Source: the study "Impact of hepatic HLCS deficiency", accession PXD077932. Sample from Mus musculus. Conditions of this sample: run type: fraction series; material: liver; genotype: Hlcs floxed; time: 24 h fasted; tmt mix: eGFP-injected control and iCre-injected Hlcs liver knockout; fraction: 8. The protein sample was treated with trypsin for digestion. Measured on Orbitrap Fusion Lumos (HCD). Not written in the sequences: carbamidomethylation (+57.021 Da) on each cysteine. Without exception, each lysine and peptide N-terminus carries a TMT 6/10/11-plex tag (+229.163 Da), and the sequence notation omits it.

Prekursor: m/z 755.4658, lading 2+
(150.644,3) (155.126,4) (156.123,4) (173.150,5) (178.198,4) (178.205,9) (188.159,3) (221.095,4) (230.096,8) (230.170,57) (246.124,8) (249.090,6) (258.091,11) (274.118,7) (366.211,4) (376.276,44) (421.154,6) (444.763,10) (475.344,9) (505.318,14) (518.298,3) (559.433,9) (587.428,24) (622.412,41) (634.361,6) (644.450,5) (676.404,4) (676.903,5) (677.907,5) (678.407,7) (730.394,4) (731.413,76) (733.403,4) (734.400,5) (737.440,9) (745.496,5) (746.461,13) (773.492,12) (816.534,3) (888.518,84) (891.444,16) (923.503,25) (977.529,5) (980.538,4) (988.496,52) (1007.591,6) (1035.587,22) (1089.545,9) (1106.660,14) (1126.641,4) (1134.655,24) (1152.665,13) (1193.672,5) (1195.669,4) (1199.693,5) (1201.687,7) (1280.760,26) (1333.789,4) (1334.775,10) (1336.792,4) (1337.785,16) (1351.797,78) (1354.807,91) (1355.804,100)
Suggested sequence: KGEDFVK
Conf.: firm
Alternative assignments: none found
Chemical formula: C61[13C]12H119N12[15N]3O18
Calculated monoisotopic mass: 1508.9171 Da
Mass error: -0.0 ppm
Cleavages seen: 6 of 6
Source protein: Malate dehydrogenase, mitochondrial (Mdh2, P08249)
Location: 329-335
Labelled peaks:
whole tag	230.170
y1	376.276
b4^2+	444.763
y2	475.344
b5^2+	518.298
a1	559.433
b1	587.428
y3	622.412
b2	644.450
y4	737.440
a3	745.496
precursor-H2O^2+	746.461
b3	773.492
b4	888.518
y6	923.503
a5	1007.591
b5	1035.587
a6	1106.660
b6	1134.655